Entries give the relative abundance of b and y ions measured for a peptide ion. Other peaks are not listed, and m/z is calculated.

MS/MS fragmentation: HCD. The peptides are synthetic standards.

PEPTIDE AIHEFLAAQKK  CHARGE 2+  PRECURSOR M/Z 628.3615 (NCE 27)
147.113, int 5.00 y1
185.128, int 2.00 b2
275.208, int 6.00 y2
322.187, int 18.99 b3
403.266, int 2.00 y3
451.230, int 12.00 b4
474.303, int 5.00 y4
536.301, int 100.00 y9²⁺
545.341, int 8.00 y5
592.843, int 5.00 y10²⁺
598.298, int 8.00 b5
658.425, int 8.00 y6
711.382, int 6.00 b6
782.420, int 7.00 b7
805.493, int 16.00 y7
853.457, int 5.00 b8
934.536, int 22.00 y8
981.515, int 6.00 b9
1071.595, int 7.00 y9
1109.610, int 3.00 b10

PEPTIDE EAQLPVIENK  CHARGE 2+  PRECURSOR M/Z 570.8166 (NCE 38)
147.113, int 11.11 y1
201.087, int 6.67 b2
261.156, int 44.43 y2
329.146, int 35.55 b3
350.205, int 11.11 y6²⁺
390.198, int 28.88 y3
442.230, int 2.22 b4
503.282, int 51.12 y4
602.351, int 13.33 y5
699.404, int 100.00 y6
812.488, int 12.22 y7

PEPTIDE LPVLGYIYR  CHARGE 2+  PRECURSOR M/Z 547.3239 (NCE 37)
175.119, int 13.00 y1
211.144, int 26.00 b2
310.213, int 15.00 b3
338.182, int 3.00 y2
423.297, int 2.00 b4
451.266, int 5.00 y3
490.782, int 5.00 y8²⁺
614.330, int 8.00 y4
671.351, int 60.01 y5
784.435, int 100.00 y6
883.504, int 50.98 y7
980.556, int 18.01 y8